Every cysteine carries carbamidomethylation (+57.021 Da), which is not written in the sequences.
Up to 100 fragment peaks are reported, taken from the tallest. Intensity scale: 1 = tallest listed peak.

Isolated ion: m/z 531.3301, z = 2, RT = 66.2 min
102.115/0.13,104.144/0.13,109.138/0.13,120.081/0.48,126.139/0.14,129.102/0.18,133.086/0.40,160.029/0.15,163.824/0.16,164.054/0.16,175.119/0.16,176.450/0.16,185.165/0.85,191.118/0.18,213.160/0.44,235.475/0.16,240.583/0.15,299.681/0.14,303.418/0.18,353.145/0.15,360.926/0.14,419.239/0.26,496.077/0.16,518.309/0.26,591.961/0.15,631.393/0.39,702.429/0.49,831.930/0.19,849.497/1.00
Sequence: LVFALVPFR
Probability: 99%
Also possible: nothing close
Modifications: none | Theoretical neutral mass: 1060.6433 Da | Backbone bonds with an ion: 6 of 8 | Protein match: ER-bound oxygenase mpaB/mpaB'/Rubber oxygenase catalytic domain-containing protein (Rv0826, O53837) | Organism: Mycobacterium tuberculosis | Observed mass: 1060.646 Da
Fragment annotation: {"y1": 175.119, "y3": 419.239, "y4": 518.309, "y5": 631.393, "y6": 702.429, "y7": 849.497, "b2": 213.160, "a2": 185.165, "imm F": 120.081}

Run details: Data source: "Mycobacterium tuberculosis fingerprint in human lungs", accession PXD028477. Organisms in this study: Homo sapiens and Mycobacterium tuberculosis H37Rv. The sample: material: exhaled breath condensate; extract: total protein, trypsin digest. Digestion was done with trypsin. Spectra were acquired on Q Exactive HF-X.